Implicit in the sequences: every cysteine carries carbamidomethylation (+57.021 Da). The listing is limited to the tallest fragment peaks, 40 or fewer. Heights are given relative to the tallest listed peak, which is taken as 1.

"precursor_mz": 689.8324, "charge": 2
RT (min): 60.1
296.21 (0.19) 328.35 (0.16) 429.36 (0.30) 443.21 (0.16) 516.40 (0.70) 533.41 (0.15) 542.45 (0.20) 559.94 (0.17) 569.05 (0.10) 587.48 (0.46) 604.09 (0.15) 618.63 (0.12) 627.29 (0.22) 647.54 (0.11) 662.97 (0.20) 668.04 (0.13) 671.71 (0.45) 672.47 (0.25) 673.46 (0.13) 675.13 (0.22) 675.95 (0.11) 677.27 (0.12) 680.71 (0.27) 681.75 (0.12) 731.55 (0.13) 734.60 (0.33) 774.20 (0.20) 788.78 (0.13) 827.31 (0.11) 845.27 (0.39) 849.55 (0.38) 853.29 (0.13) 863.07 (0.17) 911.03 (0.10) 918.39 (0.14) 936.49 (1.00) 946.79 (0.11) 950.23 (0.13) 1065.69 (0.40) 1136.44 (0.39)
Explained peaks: [(296.21, "b3-H2O+"), (328.35, "y2+"), (429.36, "y3+"), (443.21, "b4+"), (516.40, "y4+"), (533.41, "y9++"), (569.05, "y10++"), (587.48, "y5+"), (627.29, "b6-H2O+"), (734.60, "y6+"), (849.55, "y7+"), (936.49, "y8+"), (1065.69, "y9+"), (1136.44, "y10+")]
Rank 1: ELAESDFASTFR[Label:13C(6)]
Assignment confidence: near certain, 99%
Error: -0.4 ppm; Explained intensity: 52%; Bonds covered: 9 of 11; Source protein: COP9 signalosome complex subunit 7a (Cops7a, Q9CZ04); Organism: Mus musculus; Precursor neutral mass: 1377.650 Da; Residues the ladder does not order: E1-L2, F11-R12

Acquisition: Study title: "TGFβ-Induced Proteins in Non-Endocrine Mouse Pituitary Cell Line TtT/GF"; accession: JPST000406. The sample comes from Mus musculus. Sample conditions: strain: TtT/GF; material: cultured cells; silac mix: vehicle (light) and SB431542 TGFβ receptor I inhibitor (heavy); fraction: fraction 2. Protease for the digest: trypsin. Tandem mass spectra were obtained on LTQ Orbitrap. Low-resolution MS/MS; allow 0.5 m/z on fragment masses.